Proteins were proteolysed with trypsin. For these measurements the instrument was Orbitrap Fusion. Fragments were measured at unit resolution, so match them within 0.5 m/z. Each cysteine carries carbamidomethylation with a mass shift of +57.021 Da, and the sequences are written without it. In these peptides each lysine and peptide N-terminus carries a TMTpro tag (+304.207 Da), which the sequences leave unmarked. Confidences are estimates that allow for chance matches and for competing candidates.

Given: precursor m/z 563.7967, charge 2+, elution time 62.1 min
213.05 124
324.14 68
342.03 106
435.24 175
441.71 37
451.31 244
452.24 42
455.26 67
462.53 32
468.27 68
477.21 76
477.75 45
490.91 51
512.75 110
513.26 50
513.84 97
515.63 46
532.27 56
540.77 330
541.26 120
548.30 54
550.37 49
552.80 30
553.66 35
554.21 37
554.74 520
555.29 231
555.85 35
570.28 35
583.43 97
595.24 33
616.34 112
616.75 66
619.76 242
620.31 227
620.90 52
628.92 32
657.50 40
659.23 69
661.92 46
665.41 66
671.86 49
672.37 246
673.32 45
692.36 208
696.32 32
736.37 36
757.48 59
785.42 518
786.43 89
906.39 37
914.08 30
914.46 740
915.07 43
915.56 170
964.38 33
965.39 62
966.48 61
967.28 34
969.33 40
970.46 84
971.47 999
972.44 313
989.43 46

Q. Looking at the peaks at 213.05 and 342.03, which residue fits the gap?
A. The step is 128.98; glutamate (E) has residue mass 129.04 and matches it.

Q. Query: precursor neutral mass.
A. 1125.579 Da; that is (m/z − 1.00728) times 2.

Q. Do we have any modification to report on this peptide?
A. None.

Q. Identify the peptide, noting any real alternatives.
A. YGFIEGH, 95%

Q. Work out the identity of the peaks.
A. 213.05 [y2], 342.03 [y3], 455.26 [y4], 659.23 [y6], 468.27 [b1], 672.37 [b3], 785.42 [b4], 914.46 [b5], 971.47 [b6], 324.14 [y3-18], 554.74 [p-18^2], 673.32 [b3 M+1], 786.43 [b4 M+1], 972.44 [b6 M+1]

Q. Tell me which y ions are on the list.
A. y2, y3, y4 and y6.

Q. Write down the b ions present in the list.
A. b1, b3, b4, b5 and b6.

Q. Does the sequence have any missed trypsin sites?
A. None were missed.

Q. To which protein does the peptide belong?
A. CD44 antigen (CD44, F6ZDZ8), residues 79 to 85.